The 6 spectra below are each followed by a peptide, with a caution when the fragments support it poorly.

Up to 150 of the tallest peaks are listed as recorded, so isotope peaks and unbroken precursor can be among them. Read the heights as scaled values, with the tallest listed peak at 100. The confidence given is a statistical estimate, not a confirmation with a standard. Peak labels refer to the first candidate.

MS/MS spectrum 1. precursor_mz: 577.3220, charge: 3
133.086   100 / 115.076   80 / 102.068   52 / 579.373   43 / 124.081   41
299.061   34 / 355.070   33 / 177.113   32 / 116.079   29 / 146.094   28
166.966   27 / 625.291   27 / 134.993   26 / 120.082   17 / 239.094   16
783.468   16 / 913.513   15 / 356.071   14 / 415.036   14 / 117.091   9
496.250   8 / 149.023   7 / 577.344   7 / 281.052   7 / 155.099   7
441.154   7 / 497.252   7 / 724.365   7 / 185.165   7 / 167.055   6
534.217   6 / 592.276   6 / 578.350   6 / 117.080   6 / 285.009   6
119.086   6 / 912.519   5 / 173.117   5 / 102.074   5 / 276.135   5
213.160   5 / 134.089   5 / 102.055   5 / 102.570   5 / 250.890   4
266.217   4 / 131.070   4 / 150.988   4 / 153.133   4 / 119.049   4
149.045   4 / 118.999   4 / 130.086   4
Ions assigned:
* 153.13 = y1+ +K(+6.02)
* 266.22 = y2+ +L
* 579.37 = y5+ +EAL
* 783.47 = y7+ +GF
* 912.52 = y8+ +E
* 592.28 = b5+
* 102.06 = imm(E)
* 120.08 = imm(F)
Candidate: TTFQNLIEGFEALLK(+6.02)
Match confidence: likely, 65%

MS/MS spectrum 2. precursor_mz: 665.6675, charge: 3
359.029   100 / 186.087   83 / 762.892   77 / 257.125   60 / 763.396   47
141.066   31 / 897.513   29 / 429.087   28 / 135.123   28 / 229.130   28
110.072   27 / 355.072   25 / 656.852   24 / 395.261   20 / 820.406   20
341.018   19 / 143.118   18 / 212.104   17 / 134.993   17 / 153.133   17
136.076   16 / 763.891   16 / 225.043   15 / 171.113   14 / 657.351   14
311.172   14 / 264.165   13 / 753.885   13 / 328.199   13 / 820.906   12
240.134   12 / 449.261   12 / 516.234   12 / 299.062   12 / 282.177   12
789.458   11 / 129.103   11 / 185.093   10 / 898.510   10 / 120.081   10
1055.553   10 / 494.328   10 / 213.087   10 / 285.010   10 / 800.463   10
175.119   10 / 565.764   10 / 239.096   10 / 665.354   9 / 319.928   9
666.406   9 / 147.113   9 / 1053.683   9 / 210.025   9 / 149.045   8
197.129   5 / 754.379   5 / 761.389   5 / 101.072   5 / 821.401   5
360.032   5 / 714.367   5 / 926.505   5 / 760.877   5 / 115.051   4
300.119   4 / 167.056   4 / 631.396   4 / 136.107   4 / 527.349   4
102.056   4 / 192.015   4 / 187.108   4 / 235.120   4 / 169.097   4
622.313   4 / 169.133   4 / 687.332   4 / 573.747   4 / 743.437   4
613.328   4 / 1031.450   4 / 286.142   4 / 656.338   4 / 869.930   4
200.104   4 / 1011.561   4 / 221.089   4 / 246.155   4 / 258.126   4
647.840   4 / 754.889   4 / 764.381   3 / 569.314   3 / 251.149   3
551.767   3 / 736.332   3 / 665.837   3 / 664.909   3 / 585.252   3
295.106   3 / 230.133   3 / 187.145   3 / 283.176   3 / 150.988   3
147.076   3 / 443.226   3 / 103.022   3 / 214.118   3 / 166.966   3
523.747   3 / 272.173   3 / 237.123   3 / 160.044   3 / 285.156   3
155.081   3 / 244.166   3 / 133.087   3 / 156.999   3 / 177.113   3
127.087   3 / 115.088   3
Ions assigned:
* 153.13 = y1+ +K(+6.02)
* 282.18 = y2+ +E
* 395.26 = y3+ +L
* 494.33 = y4+ +V
* 789.46 = y7+ +SAH
* 1055.55 = y9+ +EH
* 656.85 = y12++ +SGL
* 714.37 = y13++ +D
* 762.89 = y14++ +P
* 820.41 = y15++ +D
* 115.05 = b2+ +GG
* 186.09 = b3+ +A
* 257.13 = b4+ +A
* 135.12 = y1-H2O+
* 136.11 = y1-NH3+
* 264.17 = y2-H2O+
* 647.84 = y12-H2O++
* 753.89 = y14-H2O++
* 229.13 = a4+
* 200.10 = internal GAA
* 286.14 = internal AVD
* 300.12 = internal PDS
* 102.06 = imm(E)
* 110.07 = imm(H)
* 230.13 = a4+ M+1
* 258.13 = b4+ M+1
* 657.35 = y12++ M+1
* 763.40 = y14++ M+1
* 763.89 = y14++ M+2
* 820.91 = y15++ M+1
* 821.40 = y15++ M+2
Candidate: GGAAVDPDSGLEHSAHVLEK(+6.02)
Match confidence: confident, 99%
Bonds covered: 13 of 19
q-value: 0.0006
Stretches of unproven order: S9-L11, E12-H13, S14-H16

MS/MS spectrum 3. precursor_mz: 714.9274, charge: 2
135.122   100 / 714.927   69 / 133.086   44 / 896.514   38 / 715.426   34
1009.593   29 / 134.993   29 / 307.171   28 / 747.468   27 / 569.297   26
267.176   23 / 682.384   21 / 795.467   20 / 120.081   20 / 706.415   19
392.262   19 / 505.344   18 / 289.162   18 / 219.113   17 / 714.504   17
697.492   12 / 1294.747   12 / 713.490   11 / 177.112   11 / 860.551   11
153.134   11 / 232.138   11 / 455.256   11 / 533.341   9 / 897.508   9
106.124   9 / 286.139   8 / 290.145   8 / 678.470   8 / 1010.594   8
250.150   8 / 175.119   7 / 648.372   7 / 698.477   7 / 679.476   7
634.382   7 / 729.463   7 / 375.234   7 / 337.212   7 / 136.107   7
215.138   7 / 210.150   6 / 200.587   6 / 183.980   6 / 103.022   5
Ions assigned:
* 153.13 = y1+ +K(+6.02)
* 267.18 = y2+ +N
* 455.26 = y4+ +ST
* 569.30 = y5+ +N
* 682.38 = y6+ +L
* 795.47 = y7+ +L
* 896.51 = y8+ +T
* 1009.59 = y9+ +L
* 1294.75 = y12+ +GDI
* 307.17 = b3+ +K(+6.02)GD
* 533.34 = b5+ +IL
* 634.38 = b6+ +T
* 747.47 = b7+ +L
* 860.55 = b8+ +L
* 135.12 = y1-H2O+
* 136.11 = y1-NH3+
* 250.15 = y2-NH3+
* 175.12 = b2-NH3+
* 289.16 = b3-H2O+
* 290.15 = b3-NH3+
* 729.46 = b7-H2O+
* 505.34 = a5+
* 706.42 = p-NH3++
* 714.93 = p++
* 215.14 = internal LT
* 286.14 = internal GDI
* 715.43 = p++ M+1
* 1010.59 = y9+ M+1
Candidate: K(+6.02)GDILTLLNSTNK(+6.02)
Match confidence: confident, 99%
Bonds covered: 10 of 12
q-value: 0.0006
Stretches of unproven order: G2-D3, S10-T11

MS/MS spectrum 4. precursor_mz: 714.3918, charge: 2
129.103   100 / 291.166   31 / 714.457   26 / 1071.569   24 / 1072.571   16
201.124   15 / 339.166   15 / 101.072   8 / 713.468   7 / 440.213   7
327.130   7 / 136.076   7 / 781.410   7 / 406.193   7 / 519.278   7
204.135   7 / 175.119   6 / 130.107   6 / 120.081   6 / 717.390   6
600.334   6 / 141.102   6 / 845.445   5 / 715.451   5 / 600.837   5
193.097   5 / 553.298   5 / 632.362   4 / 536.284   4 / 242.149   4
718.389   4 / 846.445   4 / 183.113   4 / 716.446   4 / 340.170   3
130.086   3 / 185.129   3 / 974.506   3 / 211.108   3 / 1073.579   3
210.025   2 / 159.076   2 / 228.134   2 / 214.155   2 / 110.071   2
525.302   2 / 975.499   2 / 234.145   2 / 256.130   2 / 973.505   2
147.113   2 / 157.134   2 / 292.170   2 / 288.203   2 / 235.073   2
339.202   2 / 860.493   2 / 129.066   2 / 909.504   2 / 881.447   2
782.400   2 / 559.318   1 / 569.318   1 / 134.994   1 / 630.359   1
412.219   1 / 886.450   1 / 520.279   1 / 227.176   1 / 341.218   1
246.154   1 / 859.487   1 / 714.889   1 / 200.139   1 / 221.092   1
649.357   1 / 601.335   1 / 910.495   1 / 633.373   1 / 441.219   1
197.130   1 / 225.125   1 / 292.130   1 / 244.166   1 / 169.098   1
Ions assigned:
* 147.11 = y1+ +K
* 234.15 = y2+ +S
* 406.19 = y3+ +D(+57.02)
* 519.28 = y4+ +L
* 632.36 = y5+ +L
* 859.49 = y7+ +NL
* 1071.57 = y9+ +PD
* 536.28 = y9++
* 600.33 = y10++ +K
* 909.50 = b8+
* 129.10 = y1-H2O+
* 130.09 = y1-NH3+
* 211.11 = b2-H2O+
* 339.20 = b3-H2O+
* 201.12 = a2+
* 327.13 = internal PDN
* 341.22 = internal NLL
* 440.21 = internal PDNL
* 553.30 = internal PDNLL
* 130.11 = y1-H2O+ M+1
* 441.22 = internal PDNL M+1
* 520.28 = y4+ M+1
* 600.84 = y10++ M+1
* 601.34 = y10++ M+2
* 1072.57 = y9+ M+1
* 1073.58 = y9+ M+2
Candidate: DIKPDNLLLD(+57.02)SK
Match confidence: possible, 50%

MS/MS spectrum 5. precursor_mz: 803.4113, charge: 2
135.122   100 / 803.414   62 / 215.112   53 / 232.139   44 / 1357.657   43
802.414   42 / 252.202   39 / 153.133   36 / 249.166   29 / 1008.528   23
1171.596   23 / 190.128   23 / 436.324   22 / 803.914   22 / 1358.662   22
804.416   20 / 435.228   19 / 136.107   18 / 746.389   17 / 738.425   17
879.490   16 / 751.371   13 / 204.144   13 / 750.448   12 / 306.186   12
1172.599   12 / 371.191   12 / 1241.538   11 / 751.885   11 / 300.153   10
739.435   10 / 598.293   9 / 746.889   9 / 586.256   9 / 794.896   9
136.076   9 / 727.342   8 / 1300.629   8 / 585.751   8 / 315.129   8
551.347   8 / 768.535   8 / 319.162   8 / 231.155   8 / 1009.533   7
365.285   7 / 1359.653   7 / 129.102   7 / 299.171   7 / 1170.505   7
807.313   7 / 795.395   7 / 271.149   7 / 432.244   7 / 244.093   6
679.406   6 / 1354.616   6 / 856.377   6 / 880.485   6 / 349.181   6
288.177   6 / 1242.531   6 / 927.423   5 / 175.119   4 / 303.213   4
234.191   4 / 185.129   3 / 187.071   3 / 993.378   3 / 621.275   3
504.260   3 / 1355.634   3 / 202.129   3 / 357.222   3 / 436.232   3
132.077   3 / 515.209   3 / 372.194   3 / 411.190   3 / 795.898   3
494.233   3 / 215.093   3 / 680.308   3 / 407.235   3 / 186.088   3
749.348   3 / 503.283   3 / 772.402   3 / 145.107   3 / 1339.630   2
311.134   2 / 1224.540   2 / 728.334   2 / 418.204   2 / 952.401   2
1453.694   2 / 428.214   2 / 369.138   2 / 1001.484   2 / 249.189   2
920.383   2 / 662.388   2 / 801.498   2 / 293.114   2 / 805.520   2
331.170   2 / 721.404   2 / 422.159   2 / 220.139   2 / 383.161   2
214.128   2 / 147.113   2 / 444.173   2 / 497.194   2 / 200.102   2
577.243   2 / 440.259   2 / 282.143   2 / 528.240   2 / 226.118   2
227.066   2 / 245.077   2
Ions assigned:
* 153.13 = y1+ +K(+6.02)
* 252.20 = y2+ +V
* 365.29 = y3+ +I
* 436.32 = y4+ +A
* 551.35 = y5+ +D
* 679.41 = y6+ +Q
* 750.45 = y7+ +A
* 879.49 = y8+ +E
* 1008.53 = y9+ +E
* 1171.60 = y10+ +Y
* 1300.63 = y11+ +E
* 1357.66 = y12+ +G
* 746.39 = y13++ +K(+6.02)
* 249.17 = b2+ +NK(+6.02)
* 306.19 = b3+ +G
* 435.23 = b4+ +E
* 598.29 = b5+ +Y
* 727.34 = b6+ +E
* 856.38 = b7+ +E
* 927.42 = b8+ +A
* 528.24 = b9++ +Q
* 1170.51 = b10+ +D
* 585.75 = b10++
* 1241.54 = b11+ +A
* 621.28 = b11++
* 1354.62 = b12+ +I
* 1453.69 = b13+ +V
* 135.12 = y1-H2O+
* 136.11 = y1-NH3+
* 234.19 = y2-H2O+
* 662.39 = y6-NH3+
* 231.16 = b2-H2O+
* 232.14 = b2-NH3+
* 288.18 = b3-H2O+
* 418.20 = b4-NH3+
* 577.24 = b10-NH3++
* 407.24 = a4+
* 794.90 = p-NH3++
* 803.41 = p++
* 185.13 = internal AI
* 187.07 = internal GE
* 200.10 = internal AQ
* 244.09 = internal QD
* 293.11 = internal EY
* 315.13 = internal AQD
* 422.16 = internal EYE
* 428.21 = internal QDAI
* 444.17 = internal EAQD
* 136.08 = imm(Y)
* 436.23 = b4+ M+1
* 586.26 = b10++ M+1
* 746.89 = y13++ M+1
* 795.40 = p-NH3++ M+1
* 795.90 = p-NH3++ M+2
* 803.91 = p++ M+1
* 804.42 = p++ M+2
* 880.49 = y8+ M+1
* 1009.53 = y9+ M+1
* 1172.60 = y10+ M+1
* 1242.53 = b11+ M+1
* 1358.66 = y12+ M+1
Candidate: NK(+6.02)GEYEEAQDAIVK(+6.02)
Match confidence: confident, 99%
Bonds covered: 13 of 13
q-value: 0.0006
Stretches of unproven order: none

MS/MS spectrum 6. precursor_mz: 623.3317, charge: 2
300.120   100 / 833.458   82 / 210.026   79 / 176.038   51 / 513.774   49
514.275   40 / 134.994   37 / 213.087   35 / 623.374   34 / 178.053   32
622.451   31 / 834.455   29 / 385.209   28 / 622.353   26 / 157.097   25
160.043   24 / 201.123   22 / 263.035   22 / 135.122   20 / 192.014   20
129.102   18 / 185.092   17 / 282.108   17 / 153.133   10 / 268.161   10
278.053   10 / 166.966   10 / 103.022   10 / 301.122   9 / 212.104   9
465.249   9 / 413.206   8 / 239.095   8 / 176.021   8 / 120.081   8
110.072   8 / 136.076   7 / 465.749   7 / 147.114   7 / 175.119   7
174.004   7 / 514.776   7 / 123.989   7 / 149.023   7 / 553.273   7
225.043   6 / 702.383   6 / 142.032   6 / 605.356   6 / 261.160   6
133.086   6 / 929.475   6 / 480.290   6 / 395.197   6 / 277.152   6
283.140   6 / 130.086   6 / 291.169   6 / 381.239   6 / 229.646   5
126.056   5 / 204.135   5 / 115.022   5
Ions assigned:
* 153.13 = y1+ +K(+6.02)
* 480.29 = y4+ +QAQ
* 833.46 = y8+
* 185.09 = b2+ +SP
* 300.12 = b3+ +D
* 413.21 = b4+ +L
* 135.12 = y1-H2O+
* 282.11 = b3-H2O+
* 395.20 = b4-H2O+
* 157.10 = a2+
* 385.21 = a4+
* 283.14 = internal PNA
* 553.27 = internal PNAAQA
* 301.12 = b3+ M+1
* 834.46 = y8+ M+1
Candidate: SPDLPNAAQAQK(+6.02)
Match confidence: possible, 60%

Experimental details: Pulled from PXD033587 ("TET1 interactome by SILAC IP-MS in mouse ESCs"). Sample: Mus musculus. The study asks whether TET1 has catalytic activity-independent functions at bivalent genes in mouse embryonic stem cells by mapping its protein interactome. FLAG-tagged TET1 immunoprecipitates were compared with empty-vector immunoprecipitates by SILAC, in two label-swapped biological replicates. The sample: material: embryonic stem cells; silac mix: Tet1 FLAG IP (light) vs empty vector IP (heavy). Protein cleavage by trypsin. Instrument: LTQ Orbitrap Velos (fragmentation by HCD).